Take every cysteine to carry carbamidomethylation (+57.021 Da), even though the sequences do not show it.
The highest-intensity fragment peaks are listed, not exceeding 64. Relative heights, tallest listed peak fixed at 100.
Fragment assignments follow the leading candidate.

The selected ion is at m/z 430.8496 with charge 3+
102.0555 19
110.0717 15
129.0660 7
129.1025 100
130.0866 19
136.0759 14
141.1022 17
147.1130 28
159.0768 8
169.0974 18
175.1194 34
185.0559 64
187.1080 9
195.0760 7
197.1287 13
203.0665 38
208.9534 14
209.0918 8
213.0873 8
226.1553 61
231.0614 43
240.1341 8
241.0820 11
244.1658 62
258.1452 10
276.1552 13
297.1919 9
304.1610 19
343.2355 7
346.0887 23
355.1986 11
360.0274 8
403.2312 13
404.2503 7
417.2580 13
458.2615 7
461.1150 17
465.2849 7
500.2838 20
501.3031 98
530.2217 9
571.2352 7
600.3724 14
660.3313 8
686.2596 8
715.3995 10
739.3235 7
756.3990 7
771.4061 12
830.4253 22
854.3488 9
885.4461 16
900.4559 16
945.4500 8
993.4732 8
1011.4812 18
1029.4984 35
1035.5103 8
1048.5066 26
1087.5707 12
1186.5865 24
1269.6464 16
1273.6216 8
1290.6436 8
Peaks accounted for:
129.1025  y1-H2O
501.3031  y4
231.0614  b2
203.0665  a2
147.1130  y1
346.0887  b3
830.4253  y7
102.0555  immonium E
130.0866  y1-NH3
461.1150  b4
600.3724  y5
276.1552  y2
355.1986  internal-PKE
715.3995  y6
258.1452  y2-H2O
945.4500  y8
404.2503  y3
Possible peptides:
#1 DDDDDDVPKEK (99%)
Elemental formula: C51H79N13O26
Monoisotopic mass: 1289.5259 Da
Precursor mass error: +0.8 ppm
Explained intensity: 39%
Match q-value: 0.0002
Residues whose order the peaks leave open: none

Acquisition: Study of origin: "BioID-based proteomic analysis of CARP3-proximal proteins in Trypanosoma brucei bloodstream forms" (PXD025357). Organism(s): Trypanosoma brucei. Sample conditions: material: cells; time: bloodstream form. Cleavage enzyme: trypsin. The experiment used Q Exactive as its mass spectrometer. Fragment m/z values are singly charged equivalents where a charge could be assigned, and as recorded otherwise.